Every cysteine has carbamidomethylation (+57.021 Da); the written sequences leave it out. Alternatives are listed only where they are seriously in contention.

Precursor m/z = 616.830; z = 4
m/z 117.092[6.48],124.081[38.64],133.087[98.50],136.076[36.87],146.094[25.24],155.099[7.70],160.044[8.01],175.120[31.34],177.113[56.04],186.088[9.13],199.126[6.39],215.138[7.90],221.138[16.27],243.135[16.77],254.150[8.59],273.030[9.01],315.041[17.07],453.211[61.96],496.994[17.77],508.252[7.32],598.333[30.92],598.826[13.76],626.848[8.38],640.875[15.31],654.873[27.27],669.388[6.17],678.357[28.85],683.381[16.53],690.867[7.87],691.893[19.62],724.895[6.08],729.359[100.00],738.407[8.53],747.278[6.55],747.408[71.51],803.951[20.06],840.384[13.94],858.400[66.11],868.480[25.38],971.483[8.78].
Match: LEHQGIKIEFIGQIELYYDR - 0.99
Chemical formula: C114H174N28O33
Theoretical neutral mass: 2463.2798 Da
Bond coverage: 11 of 19
From protein: Vacuolar protein sorting-associated protein 26B (VPS26B, Q4G0F5)
Position in protein: 61-80
Observed mass: 2463.291 Da
Order not fixed by the main ion series: L1-E2, H3-Q4, G5-I6, K7-F10, L16-Y17, Y18-D19
Peaks accounted for:
175.12 y1+
453.21 y3+
729.36 y5+
858.40 y6+
971.48 y7+
243.14 b2+
508.25 b4+
678.36 b6+
598.33 b10++
654.87 b11++
683.38 b12++
747.41 b13++
803.95 b14++
868.48 b15++
840.38 y6-H2O+
738.41 b13-H2O++
215.14 a2+
186.09 internal QG
136.08 immonium Y

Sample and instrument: The sample comes from Homo sapiens. Protein digestion was performed with trypsin. The technique used to fragment the peptides was HCD.